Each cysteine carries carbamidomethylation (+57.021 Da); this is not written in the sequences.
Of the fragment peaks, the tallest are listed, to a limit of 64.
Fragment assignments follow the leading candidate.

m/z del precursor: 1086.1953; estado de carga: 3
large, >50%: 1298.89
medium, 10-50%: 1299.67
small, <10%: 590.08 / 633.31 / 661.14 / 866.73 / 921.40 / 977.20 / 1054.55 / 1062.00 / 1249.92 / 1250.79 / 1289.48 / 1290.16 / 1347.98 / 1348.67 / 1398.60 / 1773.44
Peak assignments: y24++ (1298.89), y25++ (1347.98), b6 (661.14), y25-H3PO4+++ (866.73), b13-H2O (1398.60)
Best candidate: LADYVVPGCQTVLSPTASEPDTTLTKTS[+79.9663]PK
Assignment confidence: tentative
Other possibilities: LADYVVPGCQTVLSPTASEPDTTLTKT[+79.9663]SPK, speculative
The peaks do not settle the modification site.
Precursor neutral mass: 3255.564 Da

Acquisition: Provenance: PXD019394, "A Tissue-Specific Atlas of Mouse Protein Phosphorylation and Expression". The origin of the sample is Mus musculus. Conditions of this sample: run type: fraction series; material: testis; extract: phosphopeptides, SCX-IMAC enrichment; fraction: 5. The protease used was trypsin. Run on LTQ Orbitrap, fragmented with CID. The fragment scans are low resolution (about ±0.5 m/z).